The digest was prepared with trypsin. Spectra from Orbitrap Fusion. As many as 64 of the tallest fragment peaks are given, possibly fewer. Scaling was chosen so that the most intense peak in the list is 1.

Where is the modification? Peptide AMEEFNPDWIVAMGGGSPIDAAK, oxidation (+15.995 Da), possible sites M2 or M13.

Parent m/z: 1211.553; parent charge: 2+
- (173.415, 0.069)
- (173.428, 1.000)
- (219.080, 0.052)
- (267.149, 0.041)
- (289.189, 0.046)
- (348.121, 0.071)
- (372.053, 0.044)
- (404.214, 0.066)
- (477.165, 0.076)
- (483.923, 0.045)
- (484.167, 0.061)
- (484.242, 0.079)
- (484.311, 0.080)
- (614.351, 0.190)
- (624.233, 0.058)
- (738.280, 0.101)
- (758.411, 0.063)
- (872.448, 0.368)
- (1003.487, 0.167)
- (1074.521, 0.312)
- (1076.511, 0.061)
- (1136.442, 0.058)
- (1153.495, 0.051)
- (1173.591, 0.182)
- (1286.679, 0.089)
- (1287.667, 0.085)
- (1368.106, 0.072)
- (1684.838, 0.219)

Checked against y12 at 1074.521, y13 at 1173.591 and y17 at 1684.838: M2 fits, no fit for M13. M2 bears the modification, and the peptide is AM[Oxidation]EEFNPDWIVAMGGGSPIDAAK.

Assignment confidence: confident
Explained peaks: 219.080 = b2 | 289.189 = y3 | 348.121 = b3 | 404.214 = y4 | 477.165 = b4 | 614.351 = y6 | 624.233 = b5 | 738.280 = b6 | 758.411 = y8 | 872.448 = y10 | 1003.487 = y11 | 1074.521 = y12 | 1136.442 = b9 | 1173.591 = y13 | 1286.679 = y14 | 1684.838 = y17